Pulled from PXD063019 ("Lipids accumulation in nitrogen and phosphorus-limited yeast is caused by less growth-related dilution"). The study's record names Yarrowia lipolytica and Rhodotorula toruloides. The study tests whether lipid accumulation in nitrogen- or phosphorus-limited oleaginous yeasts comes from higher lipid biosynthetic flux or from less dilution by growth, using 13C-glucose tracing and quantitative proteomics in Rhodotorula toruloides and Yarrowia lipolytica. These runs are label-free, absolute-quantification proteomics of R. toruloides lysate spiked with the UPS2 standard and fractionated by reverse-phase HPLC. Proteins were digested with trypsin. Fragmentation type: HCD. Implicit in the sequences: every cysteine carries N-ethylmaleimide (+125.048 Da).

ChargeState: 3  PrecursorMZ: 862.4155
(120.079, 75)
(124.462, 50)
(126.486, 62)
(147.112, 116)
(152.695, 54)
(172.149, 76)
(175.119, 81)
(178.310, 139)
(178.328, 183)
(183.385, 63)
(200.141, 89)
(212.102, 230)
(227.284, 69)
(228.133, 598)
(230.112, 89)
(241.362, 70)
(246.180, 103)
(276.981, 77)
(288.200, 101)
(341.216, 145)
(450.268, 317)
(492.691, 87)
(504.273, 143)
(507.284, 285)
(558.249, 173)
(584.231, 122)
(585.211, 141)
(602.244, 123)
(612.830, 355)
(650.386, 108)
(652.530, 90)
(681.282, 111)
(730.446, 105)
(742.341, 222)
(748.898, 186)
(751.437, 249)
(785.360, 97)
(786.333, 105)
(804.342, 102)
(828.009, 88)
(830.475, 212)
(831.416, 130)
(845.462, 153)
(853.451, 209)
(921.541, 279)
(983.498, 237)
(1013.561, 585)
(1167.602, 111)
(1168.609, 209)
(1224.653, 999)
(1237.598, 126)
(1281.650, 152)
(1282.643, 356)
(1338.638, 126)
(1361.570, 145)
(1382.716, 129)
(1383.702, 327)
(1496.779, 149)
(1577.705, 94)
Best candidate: QDSSTTPSPSTSNAPNPADLLSEIR
Reliability: 0.90
PTMs: none
Theoretical neutral mass: 2584.2253 Da
Matched intensity: 39%
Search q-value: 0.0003
Measured neutral mass: 2584.225 Da
Identified fragments: 175.119: y1, 288.200: y2, 504.273: y4, 730.446: y6, 845.462: y7, 1013.561: y9, 507.284: y9 2+, 1224.653: y11, 612.830: y11 2+, 1496.779: y14, 748.898: y14 2+, 983.498: y19 2+, 804.342: b8, 1361.570: b14, 602.244: b6-H2O, 786.333: b8-H2O, 558.249: internal PSTSNA